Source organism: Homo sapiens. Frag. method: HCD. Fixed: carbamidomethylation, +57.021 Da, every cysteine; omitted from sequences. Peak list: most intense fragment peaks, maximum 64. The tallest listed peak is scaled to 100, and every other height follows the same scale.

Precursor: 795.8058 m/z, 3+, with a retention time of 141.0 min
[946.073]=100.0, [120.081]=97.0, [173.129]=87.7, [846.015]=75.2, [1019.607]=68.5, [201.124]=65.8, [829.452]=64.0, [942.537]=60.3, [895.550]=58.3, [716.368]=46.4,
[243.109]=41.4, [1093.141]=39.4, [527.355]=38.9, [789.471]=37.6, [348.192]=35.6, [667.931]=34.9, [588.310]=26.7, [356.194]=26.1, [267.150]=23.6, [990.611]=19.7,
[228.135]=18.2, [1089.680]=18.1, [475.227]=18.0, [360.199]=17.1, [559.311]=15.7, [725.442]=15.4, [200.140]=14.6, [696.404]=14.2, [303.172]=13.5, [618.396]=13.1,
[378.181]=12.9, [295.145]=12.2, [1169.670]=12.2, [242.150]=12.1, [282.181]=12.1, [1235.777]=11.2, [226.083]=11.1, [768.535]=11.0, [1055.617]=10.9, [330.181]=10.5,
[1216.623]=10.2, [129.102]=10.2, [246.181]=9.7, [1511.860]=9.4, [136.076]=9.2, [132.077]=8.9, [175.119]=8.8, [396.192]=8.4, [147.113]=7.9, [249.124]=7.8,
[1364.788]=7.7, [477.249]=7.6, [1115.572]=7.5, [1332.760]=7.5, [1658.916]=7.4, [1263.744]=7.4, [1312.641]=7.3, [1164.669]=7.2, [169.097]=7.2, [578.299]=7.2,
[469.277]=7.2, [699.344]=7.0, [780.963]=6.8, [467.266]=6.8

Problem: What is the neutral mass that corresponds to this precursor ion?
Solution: Multiplying (m/z − 1.00728) by 3 gives a neutral mass of 2384.396 Da.

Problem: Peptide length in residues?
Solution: The peptide is 21 residues long.

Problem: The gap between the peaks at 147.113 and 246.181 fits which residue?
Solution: Gap of 99.068 observed, consistent with residue mass 99.068 for valine (V).

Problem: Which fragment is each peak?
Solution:
m/z 120.081: F immonium
m/z 129.102: y1-18
m/z 147.113: y1
m/z 169.097: int PA
m/z 173.129: a2
m/z 201.124: b2
m/z 242.150: int LQ
m/z 246.181: y2
m/z 249.124: int FT
m/z 267.150: int FF-28
m/z 282.181: int PAI
m/z 295.145: int FF
m/z 330.181: b3-18
m/z 348.192: b3
m/z 378.181: int FFT-18
m/z 396.192: int FFT
m/z 477.249: b4-18
m/z 527.355: y5
m/z 578.299: b5-18
m/z 618.396: y11(2+)
m/z 667.931: y12(2+)
m/z 725.442: y13(2+)
m/z 768.535: y7
m/z 780.963: y14-17(2+)
m/z 789.471: y14(2+)
m/z 846.015: y15(2+)
m/z 895.550: y16(2+)
m/z 946.073: y17(2+)
m/z 1019.607: y18(2+)
m/z 1093.141: y19(2+)
m/z 1235.777: y11

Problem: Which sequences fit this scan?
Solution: SLFFTVLQDVPVRDLKPAIVK [0.99]